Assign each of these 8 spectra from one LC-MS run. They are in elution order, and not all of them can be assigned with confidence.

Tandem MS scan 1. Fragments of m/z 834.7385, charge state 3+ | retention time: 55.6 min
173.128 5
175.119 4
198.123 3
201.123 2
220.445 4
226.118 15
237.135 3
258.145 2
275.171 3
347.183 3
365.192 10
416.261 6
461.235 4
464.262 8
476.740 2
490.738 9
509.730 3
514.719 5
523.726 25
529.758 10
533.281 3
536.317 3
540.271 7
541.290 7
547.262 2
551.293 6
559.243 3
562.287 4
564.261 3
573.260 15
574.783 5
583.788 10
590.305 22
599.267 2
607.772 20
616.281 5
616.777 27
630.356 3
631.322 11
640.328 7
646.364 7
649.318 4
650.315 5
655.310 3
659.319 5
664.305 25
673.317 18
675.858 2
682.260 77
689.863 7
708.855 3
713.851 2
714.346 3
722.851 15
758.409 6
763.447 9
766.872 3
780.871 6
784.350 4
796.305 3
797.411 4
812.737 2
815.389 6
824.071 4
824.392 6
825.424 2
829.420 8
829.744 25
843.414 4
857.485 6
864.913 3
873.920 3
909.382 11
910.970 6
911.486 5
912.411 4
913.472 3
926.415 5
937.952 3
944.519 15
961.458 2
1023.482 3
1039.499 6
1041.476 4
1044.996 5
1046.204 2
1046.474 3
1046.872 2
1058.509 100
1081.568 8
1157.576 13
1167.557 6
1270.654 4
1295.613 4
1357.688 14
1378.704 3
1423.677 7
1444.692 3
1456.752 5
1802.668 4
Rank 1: RENFC[+31.9898]NIHVSLVPQPSSTGEQK
Certainty: 90%
Not ruled out: none
Molecular formula: C105H168N32O37S; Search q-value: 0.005; Observed mass: 2501.194 Da; Order taken from the database: R1-F4, Q14-S16, G19-E20, Q21-K22
Fragment annotation: y2 275.171, y4 461.235, y5 562.287, y6 649.318, y9 961.458, y10 1058.509, y10(2+) 529.758, y11 1157.576, y12 1270.654, y13 1357.688, y14 1456.752, y15(2+) 797.411, y17(2+) 910.970, b4 547.262, b5 682.260, b6 796.305, b7 909.382, b8(2+) 523.726, b9(2+) 573.260, b10(2+) 616.777, b11(2+) 673.317, b12 1444.692, b12(2+) 722.851, y2-NH3 258.145, y8-H2O 815.389, y10-NH3 1041.476, b8-H2O(2+) 514.719, b9-H2O(2+) 564.261, b10-H2O(2+) 607.772, b11-H2O(2+) 664.305, b12-H2O(2+) 713.851, b12-NH3(2+) 714.346, int(SL-CO) 173.128, int(PQ-CO) 198.123, int(SL) 201.123, int(PQ) 226.118, int(HV) 237.135, int(NIH) 365.192, int(NIHV) 464.262

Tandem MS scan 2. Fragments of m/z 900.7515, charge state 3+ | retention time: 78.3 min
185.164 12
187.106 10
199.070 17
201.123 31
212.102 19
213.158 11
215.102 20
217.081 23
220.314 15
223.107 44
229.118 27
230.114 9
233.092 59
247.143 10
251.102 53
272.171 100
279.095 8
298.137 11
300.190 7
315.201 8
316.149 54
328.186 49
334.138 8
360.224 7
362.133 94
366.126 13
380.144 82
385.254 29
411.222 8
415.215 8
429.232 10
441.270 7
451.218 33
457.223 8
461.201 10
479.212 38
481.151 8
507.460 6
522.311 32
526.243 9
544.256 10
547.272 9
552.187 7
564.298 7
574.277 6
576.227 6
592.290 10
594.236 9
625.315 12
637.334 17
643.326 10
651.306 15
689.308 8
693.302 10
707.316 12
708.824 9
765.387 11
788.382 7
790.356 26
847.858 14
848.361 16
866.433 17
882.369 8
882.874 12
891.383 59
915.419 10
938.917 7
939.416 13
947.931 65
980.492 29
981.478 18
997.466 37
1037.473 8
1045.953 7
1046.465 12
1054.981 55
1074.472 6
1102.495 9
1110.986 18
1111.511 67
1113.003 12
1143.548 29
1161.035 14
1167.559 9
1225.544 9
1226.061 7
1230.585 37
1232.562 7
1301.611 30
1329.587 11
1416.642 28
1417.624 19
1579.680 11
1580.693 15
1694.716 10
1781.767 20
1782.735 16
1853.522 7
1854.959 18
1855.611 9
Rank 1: YSEVLDVLSDYDASYNTQDHLPR
Certainty: 99%
Not ruled out: none
Molecular formula: C118H174N30O43; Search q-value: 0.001; Observed mass: 2699.233 Da; Order taken from the database: Y1-S2, P22-R23
Fragment annotation: y2 272.171, y3 385.254, y4 522.311, y5 637.334, y6 765.387, y7 866.433, y8 980.492, y9 1143.548, y10 1230.585, y11 1301.611, y11(2+) 651.306, y12 1416.642, y12(2+) 708.824, y13 1579.680, y13(2+) 790.356, y14 1694.716, y14(2+) 847.858, y15 1781.767, y15(2+) 891.383, y16(2+) 947.931, y17(2+) 997.466, y18(2+) 1054.981, y19(2+) 1111.511, y20(2+) 1161.035, b2 251.102, b3 380.144, b4 479.212, b5 592.290, b6 707.316, y15-H2O(2+) 882.369, y15-NH3(2+) 882.874, y16-H2O(2+) 938.917, y16-NH3(2+) 939.416, y18-H2O(2+) 1045.953, y18-NH3(2+) 1046.465, y19-H2O(2+) 1102.495, b2-H2O 233.092, b3-H2O 362.133, b4-H2O 461.201, b5-H2O 574.277, b6-H2O 689.308, b7-H2O 788.382, a2 223.107, a4 451.218, a5 564.298, int(VL-CO) 185.164, int(DV-CO) 187.106, int(SE-H2O) 199.070, int(LS) 201.123, int(TQ-H2O) 212.102, int(VL) 213.158, int(DV) 215.102, int(SE) 217.081, int(EV) 229.118, int(TQ) 230.114, int(DY) 279.095, int(SEV-H2O) 298.137, int(VLS) 300.190, int(SEV) 316.149, int(VLD) 328.186, int(SDY) 366.126, int(DVLS) 415.215, int(SEVL) 429.232, int(LDVL) 441.270, int(EVLD) 457.223, int(SDYD) 481.151, y14(2+) iso1 848.361, y13 iso1 1580.693

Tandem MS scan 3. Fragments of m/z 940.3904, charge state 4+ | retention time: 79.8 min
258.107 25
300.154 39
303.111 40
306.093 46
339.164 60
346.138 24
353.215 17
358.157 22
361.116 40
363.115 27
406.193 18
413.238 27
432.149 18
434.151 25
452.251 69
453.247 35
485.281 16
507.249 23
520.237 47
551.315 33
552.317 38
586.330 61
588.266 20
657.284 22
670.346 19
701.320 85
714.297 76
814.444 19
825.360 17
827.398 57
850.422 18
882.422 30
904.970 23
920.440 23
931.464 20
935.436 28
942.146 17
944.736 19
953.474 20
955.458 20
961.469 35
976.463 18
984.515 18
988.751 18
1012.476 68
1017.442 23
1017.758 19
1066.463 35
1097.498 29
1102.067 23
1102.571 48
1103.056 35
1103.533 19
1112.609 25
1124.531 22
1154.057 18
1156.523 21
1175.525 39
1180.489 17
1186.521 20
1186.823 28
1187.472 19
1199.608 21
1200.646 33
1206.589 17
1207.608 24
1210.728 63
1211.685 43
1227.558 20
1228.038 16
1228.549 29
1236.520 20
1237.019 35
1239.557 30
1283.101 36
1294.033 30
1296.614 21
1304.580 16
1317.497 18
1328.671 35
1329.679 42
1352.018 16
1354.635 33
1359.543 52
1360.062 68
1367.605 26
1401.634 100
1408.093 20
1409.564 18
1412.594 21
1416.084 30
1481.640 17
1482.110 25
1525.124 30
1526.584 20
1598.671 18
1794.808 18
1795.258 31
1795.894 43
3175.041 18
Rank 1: MACGAEFSM[+15.9949]IMDCKGNLYS[-18.0106]FGCPEYGQLGHNSDGK
Certainty: 30%
Not ruled out: MACGAEFSMIM[+15.9949]DCKGNLYS[-18.0106]FGCPEYGQLGHNSDGK (25%); MACGAEFSM[+15.9949]IMD[-18.0106]CKGNLYSFGCPEYGQLGHNSDGK (20%); MACGAEFS[-18.0106]M[+15.9949]IMDCKGNLYSFGCPEYGQLGHNSDGK (5%)
Positional isomers that this scan does not fully resolve.
Observed mass: 3757.532 Da
Fragment annotation under the best match: y4 406.193, y5 520.237, y6 657.284, y8 827.398, y9 955.458, y10 1012.476, y11 1175.525, y11(2+) 588.266, y12 1304.580, y13 1401.634, y13(2+) 701.320, y23(2+) 1228.549, y26(2+) 1408.093, y27(2+) 1481.640, y28(2+) 1525.124, y29(2+) 1598.671, b3 306.093, b4 363.115, b5 434.151, int(GAE) 258.107, int(ACGA) 303.111, int(CGAE) 361.116

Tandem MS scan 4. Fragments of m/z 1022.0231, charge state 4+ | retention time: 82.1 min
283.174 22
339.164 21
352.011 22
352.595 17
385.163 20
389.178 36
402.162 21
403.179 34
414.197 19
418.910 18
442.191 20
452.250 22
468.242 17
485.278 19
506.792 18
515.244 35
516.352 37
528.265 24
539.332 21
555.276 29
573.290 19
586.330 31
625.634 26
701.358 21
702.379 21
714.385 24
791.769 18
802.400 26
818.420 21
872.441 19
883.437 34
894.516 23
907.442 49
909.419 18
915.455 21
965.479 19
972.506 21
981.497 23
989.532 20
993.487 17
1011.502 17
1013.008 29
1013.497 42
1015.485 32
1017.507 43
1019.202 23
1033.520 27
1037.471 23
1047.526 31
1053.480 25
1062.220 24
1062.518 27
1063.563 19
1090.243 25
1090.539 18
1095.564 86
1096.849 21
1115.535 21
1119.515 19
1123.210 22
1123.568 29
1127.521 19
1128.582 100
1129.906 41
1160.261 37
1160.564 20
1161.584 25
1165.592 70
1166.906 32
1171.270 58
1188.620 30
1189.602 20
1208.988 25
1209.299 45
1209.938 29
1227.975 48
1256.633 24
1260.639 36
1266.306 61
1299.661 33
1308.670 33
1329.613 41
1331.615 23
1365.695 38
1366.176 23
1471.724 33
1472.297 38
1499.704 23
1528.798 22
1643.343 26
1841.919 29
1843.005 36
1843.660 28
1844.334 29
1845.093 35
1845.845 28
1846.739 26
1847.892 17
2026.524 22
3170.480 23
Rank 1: STVDGLQVTQLN[+0.9840]VDHTTENEDELFRLSQLGLDAGKIK
Certainty: 35%
Not ruled out: STVDGLQVTQLNVDHTTENEDELFRLSQLGLDAGKIK at M+1 (30%); STVDGLQVTQLNVDHTTEN[+0.9840]EDELFRLSQLGLDAGKIK (10%); STVDGLQVTQ[+0.9840]LNVDHTTENEDELFRLSQLGLDAGKIK (5%)
Observed mass: 4084.063 Da
Fragment annotation under the best match: y5 516.352, y16(2+) 894.516, y21(2+) 1188.620, y27(2+) 1528.798, y28(3+) 1062.220, y29(2+) 1643.343, y32(3+) 1209.299, y33(2+) 1841.919, y35(3+) 1299.661, b4 403.179, b6 573.290, b7 701.358, b14 1471.724, b5-H2O 442.191, b6-H2O 555.276, b9-H2O 883.437, b10-H2O 1011.502, precursor-H2O(4+) 1017.507

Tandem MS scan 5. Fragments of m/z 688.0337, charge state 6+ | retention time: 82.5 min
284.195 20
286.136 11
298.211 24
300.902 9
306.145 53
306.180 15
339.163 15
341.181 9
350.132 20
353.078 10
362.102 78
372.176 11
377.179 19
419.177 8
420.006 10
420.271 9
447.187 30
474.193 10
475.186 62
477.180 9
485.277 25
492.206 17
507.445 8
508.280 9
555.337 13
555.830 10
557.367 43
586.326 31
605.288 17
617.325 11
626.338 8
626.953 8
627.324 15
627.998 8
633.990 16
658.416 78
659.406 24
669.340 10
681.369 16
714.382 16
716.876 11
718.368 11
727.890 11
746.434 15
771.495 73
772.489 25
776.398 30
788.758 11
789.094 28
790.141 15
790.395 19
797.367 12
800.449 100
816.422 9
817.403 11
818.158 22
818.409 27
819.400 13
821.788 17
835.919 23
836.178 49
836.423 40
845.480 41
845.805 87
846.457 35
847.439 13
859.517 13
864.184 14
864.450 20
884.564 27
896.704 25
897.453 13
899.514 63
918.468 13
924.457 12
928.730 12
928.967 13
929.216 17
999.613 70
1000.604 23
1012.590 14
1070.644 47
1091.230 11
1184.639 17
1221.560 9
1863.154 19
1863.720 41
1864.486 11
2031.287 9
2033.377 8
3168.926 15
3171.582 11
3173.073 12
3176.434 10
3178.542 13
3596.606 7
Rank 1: ALILEEIAIDCHNKETEQRLLQEAHDLHLSSLQLAK at M+1
Certainty: 90%
Not ruled out: none
Molecular formula: C179H297N51O58S; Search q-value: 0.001; Observed mass: 4122.159 Da (M+1 peak); Order taken from the database: A1-I3, L4-N13, K14-T16, E17-A24, H25-D26, L27-H28, S31-K36
Fragment annotation: y6 659.406, y7 746.434, y8 859.517, y10(2+) 555.337, y12(2+) 681.369, b3 298.211, b13(2+) 718.368, b16(2+) 897.453

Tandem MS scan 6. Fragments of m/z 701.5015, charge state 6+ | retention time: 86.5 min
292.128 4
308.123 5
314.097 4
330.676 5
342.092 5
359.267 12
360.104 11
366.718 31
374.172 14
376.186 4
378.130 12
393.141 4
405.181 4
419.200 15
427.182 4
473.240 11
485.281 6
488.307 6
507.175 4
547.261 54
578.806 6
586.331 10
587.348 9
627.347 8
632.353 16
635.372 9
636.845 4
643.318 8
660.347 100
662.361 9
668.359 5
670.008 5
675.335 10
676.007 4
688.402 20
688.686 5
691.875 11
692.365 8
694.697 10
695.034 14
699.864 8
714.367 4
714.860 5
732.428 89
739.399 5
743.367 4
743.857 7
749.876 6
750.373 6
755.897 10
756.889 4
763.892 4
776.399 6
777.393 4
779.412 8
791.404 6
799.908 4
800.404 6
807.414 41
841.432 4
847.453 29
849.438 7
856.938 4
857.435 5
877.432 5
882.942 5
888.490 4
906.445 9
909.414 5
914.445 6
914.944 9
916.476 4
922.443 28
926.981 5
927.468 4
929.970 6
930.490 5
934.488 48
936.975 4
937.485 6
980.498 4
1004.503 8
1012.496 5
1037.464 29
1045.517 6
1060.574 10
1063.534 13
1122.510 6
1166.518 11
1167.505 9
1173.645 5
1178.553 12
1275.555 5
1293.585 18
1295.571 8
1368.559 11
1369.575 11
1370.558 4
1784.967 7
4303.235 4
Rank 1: SGYQDMPEYENFRHLLQAPVDDAQEILHSRFPM[+15.9949]PR at M+1
Certainty: 60%
Not ruled out: SGYQDMPEYEN[+0.9840]FRHLLQAPVDDAQEILHSRFPM[+15.9949]PR (10%); SGYQDM[+15.9949]PEYENFRHLLQAPVDDAQEILHSRFPMPR at M+1 (10%)
Observed mass: 4202.965 Da (M+1 peak)
Fragment annotation under the best match: y3 419.200, y7 906.445, y9(2+) 578.806, y11(2+) 699.864, y12(2+) 763.892, y14(2+) 856.938, y15(2+) 914.445, y17(2+) 1012.496, y17(3+) 675.335, y20(3+) 779.412, b3 308.123, y17-CH4SO(2+) 980.498, y14(2+) iso1 857.435, y15(2+) iso1 914.944

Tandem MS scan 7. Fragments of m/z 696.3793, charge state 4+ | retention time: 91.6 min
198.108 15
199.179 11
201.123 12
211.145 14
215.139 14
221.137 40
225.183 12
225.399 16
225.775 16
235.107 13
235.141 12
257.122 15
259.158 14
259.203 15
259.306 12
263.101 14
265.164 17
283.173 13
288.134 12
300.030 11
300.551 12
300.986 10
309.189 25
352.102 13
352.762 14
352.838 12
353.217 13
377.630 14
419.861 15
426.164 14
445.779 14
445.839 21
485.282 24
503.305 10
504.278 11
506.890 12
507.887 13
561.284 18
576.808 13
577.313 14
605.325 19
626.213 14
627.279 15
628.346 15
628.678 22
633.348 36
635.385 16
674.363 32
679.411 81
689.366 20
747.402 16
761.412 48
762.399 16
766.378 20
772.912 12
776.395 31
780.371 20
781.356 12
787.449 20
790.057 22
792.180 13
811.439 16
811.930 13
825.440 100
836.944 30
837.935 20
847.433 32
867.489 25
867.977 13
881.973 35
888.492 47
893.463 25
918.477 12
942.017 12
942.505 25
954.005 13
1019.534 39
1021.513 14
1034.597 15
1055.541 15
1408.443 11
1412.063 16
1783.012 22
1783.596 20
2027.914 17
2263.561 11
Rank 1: RPGTTTPARVDLQQQIMTIIDELGK at M+1
Certainty: 90%
Not ruled out: none
Molecular formula: C119H205N35O39S; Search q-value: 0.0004; Observed mass: 2781.488 Da (M+1 peak); Order taken from the database: R1-D11, D21-K25
Fragment annotation: y5 561.284, y6 674.363, y7 787.449, y8 888.492, y9 1019.534, b11(2+) 576.808, b12(2+) 633.348, b14(2+) 761.412, b15(2+) 825.440, b16(2+) 881.973, b4-NH3(2+) 198.108, b11(2+) iso1 577.313

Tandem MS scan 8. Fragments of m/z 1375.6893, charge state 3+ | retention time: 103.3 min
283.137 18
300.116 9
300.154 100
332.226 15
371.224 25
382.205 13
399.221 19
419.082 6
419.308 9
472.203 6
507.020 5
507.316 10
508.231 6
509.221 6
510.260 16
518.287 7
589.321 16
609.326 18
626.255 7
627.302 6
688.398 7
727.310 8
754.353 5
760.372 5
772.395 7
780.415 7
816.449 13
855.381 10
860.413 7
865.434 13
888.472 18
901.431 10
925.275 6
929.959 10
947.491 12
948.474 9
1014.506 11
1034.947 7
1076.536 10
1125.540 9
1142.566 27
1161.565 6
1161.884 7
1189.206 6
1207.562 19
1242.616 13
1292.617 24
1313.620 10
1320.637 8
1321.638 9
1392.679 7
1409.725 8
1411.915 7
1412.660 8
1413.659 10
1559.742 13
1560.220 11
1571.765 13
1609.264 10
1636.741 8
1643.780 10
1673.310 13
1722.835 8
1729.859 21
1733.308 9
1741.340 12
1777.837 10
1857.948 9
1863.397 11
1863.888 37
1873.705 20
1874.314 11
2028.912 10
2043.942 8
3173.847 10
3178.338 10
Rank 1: AIDVPGQVQVYELQ[+0.9840]PSNLEADQPLQAIMEMGAVAADKGK
Certainty: 70%
Not ruled out: AIDVPGQVQVYELQPSNLEADQ[+0.9840]PLQAIMEMGAVAADKGK (10%)
Positional isomers that this scan does not fully resolve.
Observed mass: 4124.046 Da
Fragment annotation under the best match: y3 332.226, y5 518.287, y6 589.321, y7 688.398, y9 816.449, y10 947.491, y11 1076.536, y12 1207.562, y13 1320.637, y15(2+) 760.372, y17 1729.859, y17(2+) 865.434, y18 1857.948, y25(2+) 1292.617, y29(2+) 1559.742, y30(2+) 1609.264, y31(2+) 1673.310, y32(2+) 1722.835, y35(2+) 1863.888, b3 300.154, b4 399.221, b8 780.415, y33-H2O(2+) 1777.837, a4 371.224, int(PGQ) 283.137, int(VPGQ) 382.205, int(PGQVQ) 510.260, int(PGQVQV) 609.326, y13 iso1 1321.638

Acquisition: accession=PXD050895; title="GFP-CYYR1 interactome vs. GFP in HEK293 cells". The sample was taken from Homo sapiens. The study asks which proteins interact with the previously uncharacterised protein CYYR1. HEK293 cells were transfected with GFP-CYYR1 or GFP alone, and lysates were purified on GFP-Trap resin and compared by label-free quantitative proteomics, with five biological replicates per condition. Recorded for this sample: strain: HEK293; material: cell lysate; extract: GFP-Trap affinity pull-down. Peptides were produced with trypsin as the protease. Fragment spectra were generated by HCD and measured on Q Exactive HF-X.